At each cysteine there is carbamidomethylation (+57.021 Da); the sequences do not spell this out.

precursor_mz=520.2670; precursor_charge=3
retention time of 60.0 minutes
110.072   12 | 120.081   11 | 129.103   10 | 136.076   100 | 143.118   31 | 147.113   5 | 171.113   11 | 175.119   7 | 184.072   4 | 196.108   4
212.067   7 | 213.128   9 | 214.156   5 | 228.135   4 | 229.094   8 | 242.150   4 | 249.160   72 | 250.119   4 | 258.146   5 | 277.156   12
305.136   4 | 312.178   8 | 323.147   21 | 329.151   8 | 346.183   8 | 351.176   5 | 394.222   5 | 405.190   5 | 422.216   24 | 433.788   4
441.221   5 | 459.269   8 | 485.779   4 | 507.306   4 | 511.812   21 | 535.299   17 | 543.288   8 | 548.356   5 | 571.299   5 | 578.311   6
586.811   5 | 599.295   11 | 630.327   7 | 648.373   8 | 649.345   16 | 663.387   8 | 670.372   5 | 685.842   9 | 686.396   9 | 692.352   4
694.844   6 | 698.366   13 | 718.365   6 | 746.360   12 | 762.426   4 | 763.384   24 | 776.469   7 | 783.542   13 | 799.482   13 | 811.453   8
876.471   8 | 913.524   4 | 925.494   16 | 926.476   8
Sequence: AVESSN[+0.9840]GHLDLFLR [0.98]
Modifications: deamidation on N6; Chemical formula: C68H107N19O23; Intensity explained: 19%; Bonds covered: 10 of 13; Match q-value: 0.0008; Precursor neutral mass: 1557.779 Da
What each peak is:
| m/z | ion |
|---|---|
| 110.07 | immonium H |
| 120.08 | immonium F |
| 143.12 | a2 |
| 171.11 | b2 |
| 175.12 | y1 |
| 485.78 | y8++ |
| 543.29 | y9++ |
| 548.36 | y4 |
| 586.81 | y10++ |
| 630.33 | y11++ |
| 663.39 | y5 |
| 685.84 | y12-H2O++ |
| 694.84 | y12++ |
| 776.47 | y6 |
| 913.52 | y7 |

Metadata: The sample originates from Danio rerio. Sample details: material: gastrointestinal tract. The proteins underwent trypsin digestion. Data were collected with HCD fragmentation on Q Exactive HF.